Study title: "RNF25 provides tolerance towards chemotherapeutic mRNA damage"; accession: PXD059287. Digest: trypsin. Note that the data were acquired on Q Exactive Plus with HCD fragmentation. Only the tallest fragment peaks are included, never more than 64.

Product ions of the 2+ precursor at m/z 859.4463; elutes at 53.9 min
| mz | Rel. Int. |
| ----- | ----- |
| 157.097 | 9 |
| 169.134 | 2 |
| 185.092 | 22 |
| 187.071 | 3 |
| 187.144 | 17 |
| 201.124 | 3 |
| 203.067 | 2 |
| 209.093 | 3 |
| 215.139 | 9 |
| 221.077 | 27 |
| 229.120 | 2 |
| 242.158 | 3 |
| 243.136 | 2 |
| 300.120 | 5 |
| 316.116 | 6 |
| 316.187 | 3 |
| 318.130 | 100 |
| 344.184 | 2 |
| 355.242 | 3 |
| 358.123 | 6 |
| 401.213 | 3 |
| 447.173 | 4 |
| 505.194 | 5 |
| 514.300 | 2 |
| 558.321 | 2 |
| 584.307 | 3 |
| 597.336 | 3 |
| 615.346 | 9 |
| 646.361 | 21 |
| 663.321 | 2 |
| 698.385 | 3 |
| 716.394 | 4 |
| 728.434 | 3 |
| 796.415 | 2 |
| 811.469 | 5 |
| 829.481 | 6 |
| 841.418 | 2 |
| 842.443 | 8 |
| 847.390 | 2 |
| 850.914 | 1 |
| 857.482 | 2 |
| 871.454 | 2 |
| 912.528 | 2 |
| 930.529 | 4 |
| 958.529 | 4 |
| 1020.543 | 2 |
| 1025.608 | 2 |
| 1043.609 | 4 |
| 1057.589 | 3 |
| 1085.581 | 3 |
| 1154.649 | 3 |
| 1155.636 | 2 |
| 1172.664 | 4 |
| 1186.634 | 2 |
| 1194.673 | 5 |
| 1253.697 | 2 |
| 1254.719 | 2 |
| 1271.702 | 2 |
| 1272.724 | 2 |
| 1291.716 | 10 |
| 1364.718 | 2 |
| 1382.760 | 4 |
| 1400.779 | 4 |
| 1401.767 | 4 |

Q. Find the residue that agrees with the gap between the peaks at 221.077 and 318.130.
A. The gap is 97.053, which matches proline (P), residue mass 97.053.

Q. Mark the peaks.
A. 221.077 -> y2 +SD, 318.130 -> y3 +P, 447.173 -> y4 +E, 215.139 -> b2 +TL, 316.187 -> b3 +T, 615.346 -> b5 +GK[+114.0429], 716.394 -> b6 +T, 829.481 -> b7 +I, 930.529 -> b8 +T, 1043.609 -> b9 +L, 1172.664 -> b10 +E, 1400.779 -> b12 +VE, 203.067 -> y2-H2O, 300.120 -> y3-H2O, 597.336 -> b5-H2O, 698.385 -> b6-H2O, 811.469 -> b7-H2O, 912.528 -> b8-H2O, 1025.608 -> b9-H2O, 1154.649 -> b10-H2O, 1155.636 -> b10-NH3, 1253.697 -> b11-H2O, 1382.760 -> b12-H2O, 187.144 -> a2, 157.097 -> int. PS-CO, 185.092 -> int. PS, 201.124 -> int. EV-CO, 229.120 -> int. EV, 243.136 -> int. LE, 344.184 -> int. TLE, 401.213 -> int. TGK[+114.0429], 514.300 -> int. LTGK[+114.0429], 558.321 -> int. K[+114.0429]TIT

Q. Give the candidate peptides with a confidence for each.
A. TLTGK[+114.0429]TITLEVEPSD
Estimated confidence: 99%